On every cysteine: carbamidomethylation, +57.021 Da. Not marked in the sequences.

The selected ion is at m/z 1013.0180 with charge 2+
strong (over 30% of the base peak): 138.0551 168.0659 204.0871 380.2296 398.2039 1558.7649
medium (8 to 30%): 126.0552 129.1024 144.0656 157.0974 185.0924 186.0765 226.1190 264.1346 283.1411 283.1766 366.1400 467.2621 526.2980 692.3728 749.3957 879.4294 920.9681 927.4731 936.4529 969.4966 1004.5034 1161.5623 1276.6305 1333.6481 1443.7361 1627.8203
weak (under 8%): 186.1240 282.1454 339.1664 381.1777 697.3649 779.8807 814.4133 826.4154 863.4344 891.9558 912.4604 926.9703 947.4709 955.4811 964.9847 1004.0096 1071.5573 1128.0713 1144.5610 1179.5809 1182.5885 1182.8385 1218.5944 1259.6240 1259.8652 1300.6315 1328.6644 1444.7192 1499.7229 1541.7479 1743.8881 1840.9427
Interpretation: SPPGKPQGPPQQEGNKPQGP (prob. 99%)
Modified residues: none; Elemental formula: C87H137N27O29; Monoisotopic mass: 2024.0076 Da; Backbone bonds with an ion: 14 of 19; Protein: Basic salivary proline-rich protein 4 (PRB4, P10163); Organism: Homo sapiens; Precursor neutral mass: 2024.021 Da; Residues whose order the peaks leave open: P6-Q7, P10-Q11, Q12-E13, G14-N15, P17-Q18
Assignments:
y4	398.2039
y5	526.2980
y7	697.3649
y11	1179.5809
y12	1276.6305
y13	1333.6481
y15	1558.7649
y15^2	779.8807
y17	1743.8881
y18	1840.9427
y18^2	920.9681
y19^2	969.4966
b2	185.0924
b3	282.1454
b4	339.1664
b5	467.2621
b7	692.3728
b8	749.3957
b11	1071.5573
b13	1328.6644
b15	1499.7229
b16	1627.8203
b16^2	814.4133
b18^2	926.9703
b19^2	955.4811
y3-H2O	283.1411
y4-NH3	381.1777
y9-H2O	936.4529
y11-H2O	1161.5623
y15-NH3	1541.7479
y17-H2O^2	863.4344
y18-NH3^2	912.4604
b3-H2O	264.1346
b12-NH3	1182.5885
a2	157.0974
parent-H2O^2	1004.0096
parent-NH3^2	1004.5034
internal GK	186.1240
internal PQ	226.1190
internal PGK	283.1766
internal PPGK	380.2296
b18^2 M+1	927.4731

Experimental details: Material from Homo sapiens was analysed. Method used for fragmentation: HCD.